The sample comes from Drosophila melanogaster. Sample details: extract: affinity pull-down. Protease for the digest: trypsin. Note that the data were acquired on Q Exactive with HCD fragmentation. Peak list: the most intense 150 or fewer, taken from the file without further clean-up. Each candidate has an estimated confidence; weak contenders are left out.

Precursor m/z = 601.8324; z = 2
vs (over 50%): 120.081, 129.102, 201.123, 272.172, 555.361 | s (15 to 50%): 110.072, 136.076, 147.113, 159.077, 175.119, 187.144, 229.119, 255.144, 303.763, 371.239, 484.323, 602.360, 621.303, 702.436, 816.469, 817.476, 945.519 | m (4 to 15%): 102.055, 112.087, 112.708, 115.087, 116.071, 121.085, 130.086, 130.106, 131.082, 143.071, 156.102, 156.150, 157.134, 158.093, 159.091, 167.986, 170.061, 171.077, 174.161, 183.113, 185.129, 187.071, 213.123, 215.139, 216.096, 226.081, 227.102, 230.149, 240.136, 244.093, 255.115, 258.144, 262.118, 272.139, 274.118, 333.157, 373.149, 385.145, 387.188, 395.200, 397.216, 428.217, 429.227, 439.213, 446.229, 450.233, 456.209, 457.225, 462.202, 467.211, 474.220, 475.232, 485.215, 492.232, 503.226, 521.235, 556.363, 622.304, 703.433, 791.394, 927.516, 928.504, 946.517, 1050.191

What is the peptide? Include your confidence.
#1 TGVENFAIVPR: confident, 99%

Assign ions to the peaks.
201.123 VE-CO internal, 120.081 immonium F, 555.361 y5, 272.172 y2, 175.119 y1, 816.469 y7, 159.077 b2, 255.144 y2-NH3, 702.436 y6, 945.519 y8, 484.323 y4, 229.119 VE internal, 371.239 y3, 817.476 y7 13C, 946.517 y8 13C, 258.144 b3, 333.157 NFA internal, 556.363 y5 13C, 102.055 immonium E, 703.433 y6 13C, 387.188 b4, 244.093 EN internal, 262.118 NF internal, 112.087 immonium R-NH3, 185.129 AI internal, 121.085 immonium F 13C, 131.082 a2, 462.202 ENFA internal, 158.093 y1-NH3, 240.136 b3-H2O, 226.081 EN-H2O internal, 157.134 AI-CO internal, 216.096 EN-CO internal, 230.149 a3

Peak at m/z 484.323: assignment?
Ion: y4. m/z: 484.323. Corresponds to the last 4 residues (IVPR), charge 1+.

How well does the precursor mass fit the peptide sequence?
Theoretical m/z 601.8300; mass error +3.9 ppm.

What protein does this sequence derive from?
Xaa-Pro dipeptidase (Dip-C, Q9VG79), residues 464 to 474.